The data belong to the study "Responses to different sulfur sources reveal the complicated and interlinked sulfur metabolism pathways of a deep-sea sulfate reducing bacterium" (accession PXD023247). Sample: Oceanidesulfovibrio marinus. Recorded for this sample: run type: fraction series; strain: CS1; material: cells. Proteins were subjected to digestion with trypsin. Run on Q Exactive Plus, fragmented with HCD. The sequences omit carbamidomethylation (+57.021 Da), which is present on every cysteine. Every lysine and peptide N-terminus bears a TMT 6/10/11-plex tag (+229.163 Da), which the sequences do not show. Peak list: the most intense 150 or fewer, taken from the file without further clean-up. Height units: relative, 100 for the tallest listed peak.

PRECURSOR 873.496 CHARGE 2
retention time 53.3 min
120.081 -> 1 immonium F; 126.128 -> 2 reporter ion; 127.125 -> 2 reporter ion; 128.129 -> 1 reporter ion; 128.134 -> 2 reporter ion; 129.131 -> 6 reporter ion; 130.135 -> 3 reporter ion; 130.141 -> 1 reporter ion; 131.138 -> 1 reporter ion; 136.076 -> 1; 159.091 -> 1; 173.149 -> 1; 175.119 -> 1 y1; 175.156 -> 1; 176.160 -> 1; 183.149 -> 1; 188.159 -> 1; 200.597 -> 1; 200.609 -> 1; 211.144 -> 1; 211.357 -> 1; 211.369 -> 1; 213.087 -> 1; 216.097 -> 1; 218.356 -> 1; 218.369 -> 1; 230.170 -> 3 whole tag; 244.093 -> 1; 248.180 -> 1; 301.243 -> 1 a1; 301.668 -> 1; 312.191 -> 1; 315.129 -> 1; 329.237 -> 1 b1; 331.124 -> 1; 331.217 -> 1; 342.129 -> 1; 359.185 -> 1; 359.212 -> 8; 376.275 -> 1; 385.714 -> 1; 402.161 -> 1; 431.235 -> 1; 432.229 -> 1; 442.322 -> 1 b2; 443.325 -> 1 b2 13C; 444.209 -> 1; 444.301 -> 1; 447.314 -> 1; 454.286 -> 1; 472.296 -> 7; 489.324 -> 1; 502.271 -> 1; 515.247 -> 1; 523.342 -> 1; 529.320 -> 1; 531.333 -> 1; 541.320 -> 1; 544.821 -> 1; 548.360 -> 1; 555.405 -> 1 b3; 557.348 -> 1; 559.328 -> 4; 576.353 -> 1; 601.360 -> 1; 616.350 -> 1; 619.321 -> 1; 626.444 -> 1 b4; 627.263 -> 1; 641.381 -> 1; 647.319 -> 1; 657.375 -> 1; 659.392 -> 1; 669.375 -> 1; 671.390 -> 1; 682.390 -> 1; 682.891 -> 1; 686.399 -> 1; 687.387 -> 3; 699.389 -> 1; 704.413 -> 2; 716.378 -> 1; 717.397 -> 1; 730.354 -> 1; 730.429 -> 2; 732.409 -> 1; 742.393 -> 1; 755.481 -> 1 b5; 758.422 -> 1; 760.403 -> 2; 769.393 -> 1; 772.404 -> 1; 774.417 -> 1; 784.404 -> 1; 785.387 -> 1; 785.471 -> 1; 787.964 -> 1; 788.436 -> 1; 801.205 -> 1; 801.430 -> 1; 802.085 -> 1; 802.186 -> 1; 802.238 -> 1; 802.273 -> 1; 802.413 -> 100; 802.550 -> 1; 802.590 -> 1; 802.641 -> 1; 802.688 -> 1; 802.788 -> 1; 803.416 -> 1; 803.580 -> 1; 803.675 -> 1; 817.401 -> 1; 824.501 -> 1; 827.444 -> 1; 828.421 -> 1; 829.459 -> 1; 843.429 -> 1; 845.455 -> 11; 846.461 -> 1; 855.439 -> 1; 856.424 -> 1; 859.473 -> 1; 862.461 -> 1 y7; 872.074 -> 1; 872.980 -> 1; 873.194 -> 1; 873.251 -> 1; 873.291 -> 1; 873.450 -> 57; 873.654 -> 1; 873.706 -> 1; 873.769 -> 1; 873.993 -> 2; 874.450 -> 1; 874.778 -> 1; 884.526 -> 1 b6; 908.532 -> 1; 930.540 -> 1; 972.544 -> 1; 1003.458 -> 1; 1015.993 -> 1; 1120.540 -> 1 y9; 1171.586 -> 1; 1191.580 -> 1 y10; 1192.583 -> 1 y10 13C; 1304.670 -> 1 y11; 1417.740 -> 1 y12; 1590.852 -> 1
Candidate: VLIAEEPCVLFAR 0.60